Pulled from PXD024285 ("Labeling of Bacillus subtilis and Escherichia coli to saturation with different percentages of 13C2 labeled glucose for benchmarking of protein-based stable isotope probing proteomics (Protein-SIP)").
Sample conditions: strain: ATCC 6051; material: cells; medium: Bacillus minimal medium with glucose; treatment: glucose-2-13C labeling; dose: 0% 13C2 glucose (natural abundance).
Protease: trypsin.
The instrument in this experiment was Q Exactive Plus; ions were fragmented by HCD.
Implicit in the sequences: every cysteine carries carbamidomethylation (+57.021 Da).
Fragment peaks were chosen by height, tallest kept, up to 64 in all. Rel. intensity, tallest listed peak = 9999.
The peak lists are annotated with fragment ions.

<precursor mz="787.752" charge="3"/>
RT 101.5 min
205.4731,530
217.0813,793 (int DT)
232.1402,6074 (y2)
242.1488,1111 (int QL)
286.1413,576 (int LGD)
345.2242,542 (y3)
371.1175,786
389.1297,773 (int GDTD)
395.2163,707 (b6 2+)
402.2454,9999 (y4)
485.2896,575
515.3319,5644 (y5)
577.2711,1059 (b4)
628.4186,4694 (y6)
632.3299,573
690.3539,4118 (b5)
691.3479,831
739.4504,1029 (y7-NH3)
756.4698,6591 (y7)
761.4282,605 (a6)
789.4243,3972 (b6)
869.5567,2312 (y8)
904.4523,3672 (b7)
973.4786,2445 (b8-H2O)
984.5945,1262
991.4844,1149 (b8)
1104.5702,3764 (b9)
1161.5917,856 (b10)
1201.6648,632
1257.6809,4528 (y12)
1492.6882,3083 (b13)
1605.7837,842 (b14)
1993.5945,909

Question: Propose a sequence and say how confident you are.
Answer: RYEQLVDSLGDTDIQLLGIGR (99%)

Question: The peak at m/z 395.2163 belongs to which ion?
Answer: The ion at m/z 395.2163 is b6 2+, corresponding to the first 6 residues (RYEQLV), charge 2+.

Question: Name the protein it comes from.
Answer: Glucosamine-6-phosphate deaminase 1 (nagB, O35000, Bacillus subtilis), residues 115 to 135.